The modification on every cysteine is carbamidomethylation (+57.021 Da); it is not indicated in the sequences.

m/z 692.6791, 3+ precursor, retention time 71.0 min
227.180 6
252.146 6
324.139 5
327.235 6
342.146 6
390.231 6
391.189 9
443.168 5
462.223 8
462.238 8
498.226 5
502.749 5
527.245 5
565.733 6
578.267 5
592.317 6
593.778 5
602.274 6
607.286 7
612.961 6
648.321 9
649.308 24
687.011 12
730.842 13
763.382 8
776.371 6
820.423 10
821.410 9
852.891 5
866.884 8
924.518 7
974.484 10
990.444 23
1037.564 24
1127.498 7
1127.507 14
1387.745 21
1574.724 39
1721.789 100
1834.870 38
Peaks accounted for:
391.189 → y3
462.238 → y4
990.444 → y10
1127.507 → y11
649.308 → y13^2+
730.842 → y14^2+
1574.724 → y15
1721.789 → y16
1834.870 → y17
974.484 → y18^2+
852.891 → y16-NH3^2+
687.011 → precursor-NH3^3+
Rank 1: GALIFNYLGHGGEDGLASER
Estimated confidence: very high
Mods: none
Monoisotopic mass: 2075.0072 Da
Intensity explained: 58%
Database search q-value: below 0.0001
Neutral mass: 2075.015 Da

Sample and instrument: The sample material stems from Flavobacterium johnsoniae. Recorded for this sample: medium: CYE medium. Peptides were produced with trypsin as the protease. Mass spectrometer used: timsTOF Pro.